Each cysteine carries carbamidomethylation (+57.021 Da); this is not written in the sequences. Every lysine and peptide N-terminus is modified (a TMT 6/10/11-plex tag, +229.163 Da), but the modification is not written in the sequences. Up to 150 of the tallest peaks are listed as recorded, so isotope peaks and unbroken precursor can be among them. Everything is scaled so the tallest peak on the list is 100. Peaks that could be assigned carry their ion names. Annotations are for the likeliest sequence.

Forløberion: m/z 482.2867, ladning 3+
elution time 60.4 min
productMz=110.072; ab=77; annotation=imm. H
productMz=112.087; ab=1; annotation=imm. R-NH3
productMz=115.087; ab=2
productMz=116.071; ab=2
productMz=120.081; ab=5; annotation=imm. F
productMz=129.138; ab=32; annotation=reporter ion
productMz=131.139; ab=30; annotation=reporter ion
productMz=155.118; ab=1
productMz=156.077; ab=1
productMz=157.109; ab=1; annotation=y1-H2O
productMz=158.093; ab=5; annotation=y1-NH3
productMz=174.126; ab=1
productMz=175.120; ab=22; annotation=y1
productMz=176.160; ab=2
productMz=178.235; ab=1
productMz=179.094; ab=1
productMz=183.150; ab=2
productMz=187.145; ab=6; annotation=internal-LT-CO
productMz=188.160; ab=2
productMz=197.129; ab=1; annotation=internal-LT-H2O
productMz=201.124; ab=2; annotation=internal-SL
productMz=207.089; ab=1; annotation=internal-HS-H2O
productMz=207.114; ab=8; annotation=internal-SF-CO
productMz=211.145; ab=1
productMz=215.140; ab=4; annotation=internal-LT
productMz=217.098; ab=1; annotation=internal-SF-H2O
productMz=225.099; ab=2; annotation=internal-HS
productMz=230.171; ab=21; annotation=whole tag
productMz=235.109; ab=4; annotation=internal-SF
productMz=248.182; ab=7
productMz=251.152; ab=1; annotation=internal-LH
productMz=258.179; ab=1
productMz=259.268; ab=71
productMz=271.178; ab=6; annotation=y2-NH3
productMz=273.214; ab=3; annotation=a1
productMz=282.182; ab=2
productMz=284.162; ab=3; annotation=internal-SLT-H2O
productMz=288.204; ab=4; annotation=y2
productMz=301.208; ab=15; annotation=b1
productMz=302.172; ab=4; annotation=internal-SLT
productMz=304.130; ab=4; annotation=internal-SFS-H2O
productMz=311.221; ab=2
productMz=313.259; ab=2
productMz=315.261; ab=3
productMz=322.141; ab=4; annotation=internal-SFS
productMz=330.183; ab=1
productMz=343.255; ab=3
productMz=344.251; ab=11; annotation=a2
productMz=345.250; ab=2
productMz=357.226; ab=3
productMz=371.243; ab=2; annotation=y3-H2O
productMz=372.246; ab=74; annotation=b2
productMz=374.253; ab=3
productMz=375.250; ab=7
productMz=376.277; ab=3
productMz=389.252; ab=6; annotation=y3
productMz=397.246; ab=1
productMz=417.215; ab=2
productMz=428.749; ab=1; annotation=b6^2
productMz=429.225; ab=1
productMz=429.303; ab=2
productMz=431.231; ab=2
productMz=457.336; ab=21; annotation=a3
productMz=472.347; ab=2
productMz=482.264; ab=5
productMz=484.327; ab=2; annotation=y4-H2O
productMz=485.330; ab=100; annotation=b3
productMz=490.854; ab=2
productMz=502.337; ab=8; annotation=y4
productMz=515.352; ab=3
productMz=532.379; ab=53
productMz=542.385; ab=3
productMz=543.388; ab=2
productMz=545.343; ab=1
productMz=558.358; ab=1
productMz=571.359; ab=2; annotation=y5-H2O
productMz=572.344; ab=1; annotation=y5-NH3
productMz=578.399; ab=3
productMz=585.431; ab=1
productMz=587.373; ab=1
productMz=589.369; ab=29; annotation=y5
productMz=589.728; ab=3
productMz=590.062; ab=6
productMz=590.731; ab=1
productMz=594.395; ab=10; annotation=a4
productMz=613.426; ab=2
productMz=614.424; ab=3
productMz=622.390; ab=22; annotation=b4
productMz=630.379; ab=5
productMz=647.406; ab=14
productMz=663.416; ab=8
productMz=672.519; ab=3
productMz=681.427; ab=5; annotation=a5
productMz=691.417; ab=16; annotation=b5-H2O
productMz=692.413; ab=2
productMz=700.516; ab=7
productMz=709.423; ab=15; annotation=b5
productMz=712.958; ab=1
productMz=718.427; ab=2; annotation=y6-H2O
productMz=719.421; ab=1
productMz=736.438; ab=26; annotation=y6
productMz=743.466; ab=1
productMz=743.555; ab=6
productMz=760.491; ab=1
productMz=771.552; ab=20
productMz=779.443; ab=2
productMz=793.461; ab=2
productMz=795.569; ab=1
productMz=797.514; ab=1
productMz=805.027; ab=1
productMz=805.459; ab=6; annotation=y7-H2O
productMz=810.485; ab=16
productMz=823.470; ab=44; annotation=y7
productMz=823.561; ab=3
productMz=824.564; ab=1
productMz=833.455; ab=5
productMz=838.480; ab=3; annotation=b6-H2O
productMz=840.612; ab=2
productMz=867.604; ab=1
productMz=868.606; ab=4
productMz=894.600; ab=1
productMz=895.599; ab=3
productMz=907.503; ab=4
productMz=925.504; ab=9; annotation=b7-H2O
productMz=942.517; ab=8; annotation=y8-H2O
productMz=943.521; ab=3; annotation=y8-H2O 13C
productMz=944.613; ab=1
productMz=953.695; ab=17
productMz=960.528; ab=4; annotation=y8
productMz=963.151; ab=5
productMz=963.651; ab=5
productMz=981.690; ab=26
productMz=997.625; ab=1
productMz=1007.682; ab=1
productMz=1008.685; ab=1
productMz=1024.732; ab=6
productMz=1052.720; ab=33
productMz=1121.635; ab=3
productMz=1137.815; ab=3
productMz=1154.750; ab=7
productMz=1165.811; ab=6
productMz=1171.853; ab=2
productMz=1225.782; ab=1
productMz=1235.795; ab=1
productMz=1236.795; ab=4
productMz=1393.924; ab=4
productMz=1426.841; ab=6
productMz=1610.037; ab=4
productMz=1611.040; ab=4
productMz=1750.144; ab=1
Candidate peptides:
#1 AALHSFSLTLR (99%)
Modifications: only the fixed ones | Formula: C63[13C]4H110N17[15N]O17 | Share of listed intensity explained: 59% | Bond coverage: 10 of 10 | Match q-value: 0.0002 | Protein's organism: Bacillus subtilis | Residues the ladder does not order: none

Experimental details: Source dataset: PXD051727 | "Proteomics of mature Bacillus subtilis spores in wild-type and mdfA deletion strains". The sample derives from Bacillus subtilis PY79. Conditions of this sample: strain: PY79; material: mature spores; extract: high pH reversed-phase peptide fraction; fraction: 8. The protease used was trypsin. Acquisition was done on Orbitrap Fusion.